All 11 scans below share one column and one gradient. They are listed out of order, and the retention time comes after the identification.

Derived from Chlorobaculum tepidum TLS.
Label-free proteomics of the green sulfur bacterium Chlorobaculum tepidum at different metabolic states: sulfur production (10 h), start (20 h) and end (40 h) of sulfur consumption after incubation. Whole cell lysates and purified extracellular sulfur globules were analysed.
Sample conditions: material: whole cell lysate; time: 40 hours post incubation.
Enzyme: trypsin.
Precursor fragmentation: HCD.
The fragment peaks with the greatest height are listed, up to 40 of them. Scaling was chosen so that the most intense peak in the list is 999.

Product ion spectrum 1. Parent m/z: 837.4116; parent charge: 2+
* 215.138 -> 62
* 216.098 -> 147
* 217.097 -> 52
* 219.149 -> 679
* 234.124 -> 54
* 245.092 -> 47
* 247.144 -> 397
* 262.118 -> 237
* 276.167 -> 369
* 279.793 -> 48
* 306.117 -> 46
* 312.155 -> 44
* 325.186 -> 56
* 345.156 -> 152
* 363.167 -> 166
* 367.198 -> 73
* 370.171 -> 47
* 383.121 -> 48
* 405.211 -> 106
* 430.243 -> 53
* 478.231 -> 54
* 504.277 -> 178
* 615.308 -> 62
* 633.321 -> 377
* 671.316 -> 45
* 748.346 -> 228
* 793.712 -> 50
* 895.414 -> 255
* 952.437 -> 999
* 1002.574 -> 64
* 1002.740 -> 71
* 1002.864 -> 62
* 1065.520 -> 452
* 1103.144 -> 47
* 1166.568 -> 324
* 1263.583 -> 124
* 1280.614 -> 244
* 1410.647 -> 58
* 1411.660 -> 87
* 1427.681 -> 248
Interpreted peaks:
* 215.138 = internal TL
* 216.098 = internal NT
* 219.149 = a2
* 234.124 = internal FN-CO
* 247.144 = b2
* 262.118 = internal FN
* 276.167 = y2
* 345.156 = internal FNT-H2O
* 363.167 = internal FNT
* 405.211 = y3
* 504.277 = y4
* 615.308 = y5-H2O
* 633.321 = y5
* 748.346 = y6
* 895.414 = y7
* 952.437 = y8
* 1065.520 = y9
* 1166.568 = y10
* 1263.583 = y11-NH3
* 1280.614 = y11
* 1410.647 = y12-NH3
* 1411.660 = y12-NH3 isotope
* 1427.681 = y12
What it could be:
#1 FVFNTLGFDEVETR	confident
Eluted at 151.1 min

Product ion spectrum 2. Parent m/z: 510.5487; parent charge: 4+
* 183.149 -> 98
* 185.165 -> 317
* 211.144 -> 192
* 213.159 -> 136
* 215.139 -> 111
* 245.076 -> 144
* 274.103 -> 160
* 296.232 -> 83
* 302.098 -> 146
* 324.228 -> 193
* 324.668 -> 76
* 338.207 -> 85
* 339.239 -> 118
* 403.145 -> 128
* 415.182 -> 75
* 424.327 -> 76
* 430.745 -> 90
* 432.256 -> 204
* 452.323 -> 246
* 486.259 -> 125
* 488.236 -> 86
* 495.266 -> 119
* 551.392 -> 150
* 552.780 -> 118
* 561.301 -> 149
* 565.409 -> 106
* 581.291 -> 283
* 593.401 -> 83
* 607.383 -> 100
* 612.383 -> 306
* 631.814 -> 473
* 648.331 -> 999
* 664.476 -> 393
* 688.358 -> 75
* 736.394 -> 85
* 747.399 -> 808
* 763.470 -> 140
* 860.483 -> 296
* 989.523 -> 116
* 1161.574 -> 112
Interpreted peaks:
* 185.165 = a2
* 211.144 = b4-NH3++
* 213.159 = b2
* 215.139 = internal LT
* 245.076 = internal DE
* 274.103 = internal TGD
* 302.098 = internal GDE
* 324.228 = b3-NH3
* 324.668 = y5++
* 339.239 = internal LKP
* 403.145 = internal TGDE
* 415.182 = internal GDEL
* 430.745 = y7++
* 432.256 = y3
* 452.323 = internal LKPL
* 486.259 = y8-H2O++
* 495.266 = y8++
* 551.392 = b5
* 552.780 = y9++
* 561.301 = y4
* 581.291 = y10++
* 631.814 = y11++
* 648.331 = y5
* 664.476 = b6
* 688.358 = y12++
* 747.399 = y6
* 860.483 = y7
* 989.523 = y8
* 1161.574 = y10
What it could be:
#1 VLKPLLLTGDELVSEKER	confident
Eluted at 138.5 min

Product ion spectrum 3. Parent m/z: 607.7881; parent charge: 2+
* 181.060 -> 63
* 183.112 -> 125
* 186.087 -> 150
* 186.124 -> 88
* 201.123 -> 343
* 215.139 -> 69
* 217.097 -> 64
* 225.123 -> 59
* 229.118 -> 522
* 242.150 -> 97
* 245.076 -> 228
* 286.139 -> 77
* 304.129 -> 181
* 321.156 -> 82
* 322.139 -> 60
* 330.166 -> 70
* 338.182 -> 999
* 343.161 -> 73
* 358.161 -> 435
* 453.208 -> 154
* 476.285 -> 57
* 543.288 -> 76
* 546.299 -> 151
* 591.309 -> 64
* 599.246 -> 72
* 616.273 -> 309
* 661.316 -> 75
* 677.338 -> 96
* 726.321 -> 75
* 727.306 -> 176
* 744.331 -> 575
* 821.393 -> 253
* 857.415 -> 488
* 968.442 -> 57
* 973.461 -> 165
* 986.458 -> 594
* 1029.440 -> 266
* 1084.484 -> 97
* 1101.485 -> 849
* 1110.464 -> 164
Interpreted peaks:
* 201.123 = a2
* 229.118 = b2
* 242.150 = internal LQ
* 245.076 = internal DE
* 321.156 = y2-NH3
* 330.166 = a3
* 338.182 = y2
* 358.161 = b3
* 453.208 = y3
* 599.246 = y4-NH3
* 616.273 = y4
* 726.321 = y5-H2O
* 727.306 = y5-NH3
* 744.331 = y5
* 857.415 = y6
* 968.442 = y7-H2O
* 986.458 = y7
* 1101.485 = y8
What it could be:
#1 IDELQYDYR	confident
Eluted at 79.7 min

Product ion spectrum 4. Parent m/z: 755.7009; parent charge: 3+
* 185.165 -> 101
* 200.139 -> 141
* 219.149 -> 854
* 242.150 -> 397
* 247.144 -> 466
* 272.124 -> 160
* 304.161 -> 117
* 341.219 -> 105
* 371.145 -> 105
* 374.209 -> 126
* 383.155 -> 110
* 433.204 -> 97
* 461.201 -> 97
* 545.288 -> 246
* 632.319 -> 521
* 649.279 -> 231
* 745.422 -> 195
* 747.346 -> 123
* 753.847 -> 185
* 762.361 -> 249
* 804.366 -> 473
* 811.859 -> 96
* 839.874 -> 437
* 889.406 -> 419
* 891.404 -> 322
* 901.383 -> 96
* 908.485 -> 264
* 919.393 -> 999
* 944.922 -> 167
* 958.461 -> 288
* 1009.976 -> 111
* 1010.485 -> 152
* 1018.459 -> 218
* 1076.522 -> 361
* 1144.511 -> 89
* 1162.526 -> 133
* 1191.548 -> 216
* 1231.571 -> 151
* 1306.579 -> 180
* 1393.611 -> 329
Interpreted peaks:
* 219.149 = a2
* 242.150 = internal IQ
* 247.144 = b2
* 272.124 = internal VGD
* 304.161 = y2
* 341.219 = internal VIQ
* 433.204 = y3
* 649.279 = y5
* 753.847 = y13++
* 762.361 = y6
* 839.874 = y15++
* 889.406 = y16++
* 891.404 = y7
* 944.922 = y17-NH3++
* 1009.976 = y18++
* 1010.485 = y18++ isotope
* 1076.522 = y9
* 1191.548 = y10
* 1306.579 = y11
* 1393.611 = y12
What it could be:
#1 FVIQVGDLSDDGKEISEEER	confident
Eluted at 125.0 min

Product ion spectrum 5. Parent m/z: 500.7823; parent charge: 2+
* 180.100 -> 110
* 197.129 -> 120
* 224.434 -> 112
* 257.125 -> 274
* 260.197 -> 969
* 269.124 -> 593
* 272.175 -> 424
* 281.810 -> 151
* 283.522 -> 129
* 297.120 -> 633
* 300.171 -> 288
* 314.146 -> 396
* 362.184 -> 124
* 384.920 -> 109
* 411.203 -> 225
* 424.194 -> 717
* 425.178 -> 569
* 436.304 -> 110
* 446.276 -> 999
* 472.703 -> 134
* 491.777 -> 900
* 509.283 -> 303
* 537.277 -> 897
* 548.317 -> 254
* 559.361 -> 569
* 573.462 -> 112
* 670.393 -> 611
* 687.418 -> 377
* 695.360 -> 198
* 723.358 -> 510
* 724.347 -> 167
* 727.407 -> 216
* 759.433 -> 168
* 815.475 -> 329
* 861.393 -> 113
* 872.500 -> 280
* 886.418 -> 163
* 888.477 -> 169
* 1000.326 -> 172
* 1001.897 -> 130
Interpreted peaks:
* 257.125 = internal GAQ
* 260.197 = y2
* 272.175 = internal IW-CO
* 297.120 = b4-NH3
* 300.171 = internal IW
* 314.146 = b4
* 424.194 = b5-H2O
* 425.178 = b5-NH3
* 446.276 = y3
* 491.777 = prec-H2O++
* 537.277 = b6-H2O
* 559.361 = y4
* 670.393 = y5-NH3
* 687.418 = y5
* 723.358 = b7-H2O
* 724.347 = b7-NH3
* 815.475 = y7
* 872.500 = y8
What it could be:
#1 QGGAQIWLK	confident
Eluted at 89.8 min

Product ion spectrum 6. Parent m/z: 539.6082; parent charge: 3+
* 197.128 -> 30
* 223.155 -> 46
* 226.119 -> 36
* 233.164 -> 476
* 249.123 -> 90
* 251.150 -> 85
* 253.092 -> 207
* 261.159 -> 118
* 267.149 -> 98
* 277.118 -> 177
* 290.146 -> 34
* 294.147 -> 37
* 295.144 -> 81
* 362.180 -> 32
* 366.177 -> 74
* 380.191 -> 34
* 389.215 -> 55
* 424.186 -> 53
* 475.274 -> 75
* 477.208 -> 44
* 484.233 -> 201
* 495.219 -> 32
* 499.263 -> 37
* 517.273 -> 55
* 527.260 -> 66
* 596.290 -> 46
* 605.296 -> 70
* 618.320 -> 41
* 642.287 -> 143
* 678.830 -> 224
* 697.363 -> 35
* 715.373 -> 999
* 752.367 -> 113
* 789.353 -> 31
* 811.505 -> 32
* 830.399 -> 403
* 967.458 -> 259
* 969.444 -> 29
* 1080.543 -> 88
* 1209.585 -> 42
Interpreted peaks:
* 223.155 = internal IH-CO
* 233.164 = a2
* 249.123 = internal FE-CO
* 251.150 = internal IH
* 253.092 = internal HD
* 261.159 = b2
* 267.149 = internal FF-CO
* 277.118 = internal FE
* 290.146 = y2
* 295.144 = internal FF
* 362.180 = internal EIH-H2O
* 366.177 = internal IHD
* 380.191 = internal EIH
* 389.215 = y3
* 424.186 = internal FFE
* 484.233 = y8++
* 495.219 = internal EIHD
* 499.263 = y4-H2O
* 517.273 = y4
* 527.260 = internal FEIH
* 596.290 = y10-H2O++
* 605.296 = y10++
* 618.320 = y5
* 678.830 = y11++
* 697.363 = y6-H2O
* 715.373 = y6
* 752.367 = y12++
* 830.399 = y7
* 967.458 = y8
* 1080.543 = y9
* 1209.585 = y10
What it could be:
#1 LFFEIHDPTQVDR	confident
Eluted at 126.5 min

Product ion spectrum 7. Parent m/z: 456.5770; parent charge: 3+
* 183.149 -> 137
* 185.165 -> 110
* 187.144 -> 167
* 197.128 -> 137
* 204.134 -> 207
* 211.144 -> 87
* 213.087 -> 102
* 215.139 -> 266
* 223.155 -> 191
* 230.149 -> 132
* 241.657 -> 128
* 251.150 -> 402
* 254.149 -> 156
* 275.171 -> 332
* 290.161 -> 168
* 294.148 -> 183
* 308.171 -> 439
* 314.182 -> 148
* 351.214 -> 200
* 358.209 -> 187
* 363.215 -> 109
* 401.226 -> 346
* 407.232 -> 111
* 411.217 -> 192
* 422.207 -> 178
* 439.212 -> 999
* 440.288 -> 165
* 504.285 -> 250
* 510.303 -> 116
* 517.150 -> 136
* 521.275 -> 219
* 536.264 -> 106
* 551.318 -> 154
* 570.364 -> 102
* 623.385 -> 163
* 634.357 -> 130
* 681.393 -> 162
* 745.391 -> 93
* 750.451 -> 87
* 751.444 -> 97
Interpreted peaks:
* 187.144 = internal TL-CO
* 197.128 = internal TL-H2O
* 204.134 = y2
* 215.139 = internal TL
* 223.155 = a2
* 251.150 = b2
* 275.171 = y3
* 290.161 = b3-H2O
* 308.171 = b3
* 358.209 = y4-CH4SO
* 411.217 = a4
* 422.207 = y4
* 439.212 = b4
* 521.275 = y5
* 536.264 = b5
* 570.364 = y6-CH4SO
* 634.357 = y6
What it could be:
#1 HLGMPPTLVM[Oxidation]AGK	confident
Eluted at 107.7 min

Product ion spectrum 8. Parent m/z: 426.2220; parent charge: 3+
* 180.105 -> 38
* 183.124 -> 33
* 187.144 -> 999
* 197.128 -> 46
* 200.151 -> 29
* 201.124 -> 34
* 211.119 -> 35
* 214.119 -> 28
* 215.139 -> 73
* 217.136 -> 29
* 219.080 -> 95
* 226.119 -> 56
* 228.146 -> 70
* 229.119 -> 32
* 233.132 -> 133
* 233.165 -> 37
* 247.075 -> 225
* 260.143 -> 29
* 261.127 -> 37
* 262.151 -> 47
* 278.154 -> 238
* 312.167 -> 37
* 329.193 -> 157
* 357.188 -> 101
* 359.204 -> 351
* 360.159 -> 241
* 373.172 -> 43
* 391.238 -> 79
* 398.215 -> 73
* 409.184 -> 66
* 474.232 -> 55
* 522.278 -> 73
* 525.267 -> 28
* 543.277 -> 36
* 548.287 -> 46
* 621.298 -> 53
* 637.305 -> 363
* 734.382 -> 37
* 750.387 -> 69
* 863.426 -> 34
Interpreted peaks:
* 180.105 = y3++
* 262.151 = y2
* 359.204 = y3
* 474.232 = y4
* 525.267 = b5-H2O
* 543.277 = b5
* 621.298 = y5
* 734.382 = y6
* 863.426 = y7
What it could be:
#1 GIDKELFDPSR	confident
Eluted at 93.4 min

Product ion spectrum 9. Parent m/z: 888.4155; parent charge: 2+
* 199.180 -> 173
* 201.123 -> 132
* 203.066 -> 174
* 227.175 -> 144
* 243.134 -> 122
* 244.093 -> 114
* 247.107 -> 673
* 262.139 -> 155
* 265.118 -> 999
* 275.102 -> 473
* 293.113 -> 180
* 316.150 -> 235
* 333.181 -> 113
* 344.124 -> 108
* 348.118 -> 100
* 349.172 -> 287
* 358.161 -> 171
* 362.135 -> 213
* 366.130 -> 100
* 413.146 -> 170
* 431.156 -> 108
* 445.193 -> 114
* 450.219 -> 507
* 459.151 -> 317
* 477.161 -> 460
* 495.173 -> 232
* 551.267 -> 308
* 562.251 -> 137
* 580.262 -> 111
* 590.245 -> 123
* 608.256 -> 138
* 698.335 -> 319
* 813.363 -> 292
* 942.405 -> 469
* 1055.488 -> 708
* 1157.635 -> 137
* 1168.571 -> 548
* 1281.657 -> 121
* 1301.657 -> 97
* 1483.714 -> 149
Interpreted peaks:
* 199.180 = internal II-CO
* 203.066 = internal SD
* 227.175 = internal II
* 243.134 = internal IE
* 262.139 = y2
* 265.118 = a2
* 275.102 = b2-H2O
* 293.113 = b2
* 316.150 = internal SDI
* 348.118 = internal YSD-H2O
* 349.172 = y3
* 358.161 = internal IED
* 362.135 = b3-H2O
* 366.130 = internal YSD
* 450.219 = y4
* 477.161 = b4-H2O
* 495.173 = b4
* 551.267 = y5
* 580.262 = a5
* 590.245 = b5-H2O
* 608.256 = b5
* 698.335 = y6
* 813.363 = y7
* 942.405 = y8
* 1055.488 = y9
* 1168.571 = y10
* 1281.657 = y11
* 1483.714 = y13
What it could be:
#1 EYSDIIIEDFTTSDK	confident
Eluted at 138.9 min

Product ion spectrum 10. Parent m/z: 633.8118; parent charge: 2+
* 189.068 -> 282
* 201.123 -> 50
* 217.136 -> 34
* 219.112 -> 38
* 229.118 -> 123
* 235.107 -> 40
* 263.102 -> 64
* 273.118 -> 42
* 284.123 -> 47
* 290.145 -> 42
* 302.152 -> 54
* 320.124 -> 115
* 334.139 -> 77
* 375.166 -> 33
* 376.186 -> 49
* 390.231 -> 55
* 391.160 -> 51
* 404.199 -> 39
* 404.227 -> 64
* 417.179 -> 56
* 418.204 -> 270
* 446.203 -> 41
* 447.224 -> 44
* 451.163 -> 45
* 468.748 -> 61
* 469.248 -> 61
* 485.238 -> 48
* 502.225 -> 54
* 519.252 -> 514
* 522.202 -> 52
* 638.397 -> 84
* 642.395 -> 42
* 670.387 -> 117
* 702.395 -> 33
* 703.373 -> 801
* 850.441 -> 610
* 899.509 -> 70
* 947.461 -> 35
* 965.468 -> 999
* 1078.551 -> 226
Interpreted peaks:
* 189.068 = b2
* 201.123 = internal ID-CO
* 219.112 = internal FA
* 229.118 = internal ID
* 235.107 = internal DF-CO
* 263.102 = internal DF
* 273.118 = y2-NH3
* 290.145 = y2
* 302.152 = b3
* 334.139 = internal DFA
* 376.186 = internal IDF
* 417.179 = b4
* 418.204 = y4
* 447.224 = internal IDFA
* 502.225 = y5-NH3
* 519.252 = y5
* 703.373 = y7
* 850.441 = y8
* 947.461 = y9-H2O
* 965.468 = y9
* 1078.551 = y10
What it could be:
#1 GMIDFAITGADR	confident
Eluted at 128.4 min

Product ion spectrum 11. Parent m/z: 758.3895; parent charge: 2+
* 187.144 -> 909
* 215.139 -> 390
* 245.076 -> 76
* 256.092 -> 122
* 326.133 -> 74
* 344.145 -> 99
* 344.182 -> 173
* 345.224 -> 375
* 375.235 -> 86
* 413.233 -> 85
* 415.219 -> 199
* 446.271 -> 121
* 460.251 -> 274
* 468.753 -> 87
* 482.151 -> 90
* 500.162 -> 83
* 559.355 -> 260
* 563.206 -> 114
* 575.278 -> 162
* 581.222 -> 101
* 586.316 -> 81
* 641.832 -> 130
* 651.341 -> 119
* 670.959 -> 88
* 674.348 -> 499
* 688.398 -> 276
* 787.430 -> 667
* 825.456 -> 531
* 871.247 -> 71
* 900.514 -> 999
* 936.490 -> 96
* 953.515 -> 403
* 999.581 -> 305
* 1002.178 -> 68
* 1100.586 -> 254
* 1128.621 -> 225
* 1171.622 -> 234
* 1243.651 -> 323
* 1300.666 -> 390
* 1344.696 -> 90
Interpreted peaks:
* 245.076 = internal DE
* 256.092 = b3-NH3
* 326.133 = internal DEV-H2O
* 344.145 = internal DEV
* 345.224 = y3
* 460.251 = y4
* 500.162 = b5-NH3
* 575.278 = y5
* 674.348 = y6
* 787.430 = y7
* 900.514 = y8
* 999.581 = y9
* 1128.621 = y10
* 1243.651 = y11
* 1344.696 = y12
What it could be:
#1 NGTDEVLIVDDLGR	confident
Eluted at 124.1 min